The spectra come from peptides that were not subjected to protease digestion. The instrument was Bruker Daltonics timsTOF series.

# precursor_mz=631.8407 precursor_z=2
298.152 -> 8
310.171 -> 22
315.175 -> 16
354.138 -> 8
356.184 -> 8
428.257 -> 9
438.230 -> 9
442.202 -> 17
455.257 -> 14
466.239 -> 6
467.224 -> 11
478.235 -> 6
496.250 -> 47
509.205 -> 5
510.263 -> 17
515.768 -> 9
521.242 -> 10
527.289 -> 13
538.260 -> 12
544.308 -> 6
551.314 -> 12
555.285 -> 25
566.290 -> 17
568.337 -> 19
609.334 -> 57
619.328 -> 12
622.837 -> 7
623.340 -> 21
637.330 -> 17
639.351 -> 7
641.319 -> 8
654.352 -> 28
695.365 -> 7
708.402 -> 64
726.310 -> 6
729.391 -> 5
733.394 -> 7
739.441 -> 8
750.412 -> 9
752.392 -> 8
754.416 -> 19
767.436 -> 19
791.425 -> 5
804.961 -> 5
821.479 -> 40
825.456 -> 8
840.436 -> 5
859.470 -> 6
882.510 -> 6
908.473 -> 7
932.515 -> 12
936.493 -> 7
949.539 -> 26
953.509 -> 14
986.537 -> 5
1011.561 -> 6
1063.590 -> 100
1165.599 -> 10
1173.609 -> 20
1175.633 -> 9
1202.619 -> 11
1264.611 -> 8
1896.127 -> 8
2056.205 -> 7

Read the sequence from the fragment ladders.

The precursor's neutral mass is 1261.667 Da, given m/z 631.8407 and charge 2+.

y-ion series, C-terminus onward, starting at 19.018 (water plus a proton):
y2 310.171: +291.153 = possibly K + Y (order not shown)
y3 496.250: +186.079 = W
y4 609.334: +113.084 = L/I
y5 708.402: +99.068 = V
y6 821.479: +113.077 = L/I
y7 949.539: +128.060 = Q
y8 1063.590: +114.051 = N
Step from the final y ion to the whole peptide (MH+): 199.08 = possibly A + Q (order not shown)

b ions, from the N-terminus, starting at a proton (1.007):
b(n) 442.202: +441.195 = a gap, left open
b(n) 555.285: +113.083 = L/I
b(n) 654.352: +99.067 = V
b(n) 767.436: +113.084 = L/I
b(n) 953.509: +186.073 = W
MH+ less water exceeds the last b ion by 291.15, corresponding to possibly K + Y (order not shown)

These steps get as far as [199.08 Da]NQLVLW[291.153 Da], leaving the gaps open. Mass does not tell L from I, so L stands for either.

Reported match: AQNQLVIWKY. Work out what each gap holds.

AQ weighs 199.096, for the gap of 199.08.
KY weighs 291.158, for the gap of 291.153.
Peptide mass: 1261.682 Da (calculated).

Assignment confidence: 0.99
Interpreted peaks: 310.171 = y2; 315.175 = int(WK); 356.184 = int(NQL); 428.257 = int(IWK); 442.202 = b4; 455.257 = int(NQLV); 478.235 = y3-18; 496.250 = y3; 527.289 = a5; 538.260 = b5-17; 555.285 = b5; 609.334 = y4; 622.837 = p-18(2+); 623.340 = p-17(2+); 637.330 = b6-17; 654.352 = b6; 708.402 = y5; 739.441 = a7; 750.412 = b7-17; 767.436 = b7; 821.479 = y6; 932.515 = y7-17; 936.493 = b8-17; 949.539 = y7; 953.509 = b8; 1063.590 = y8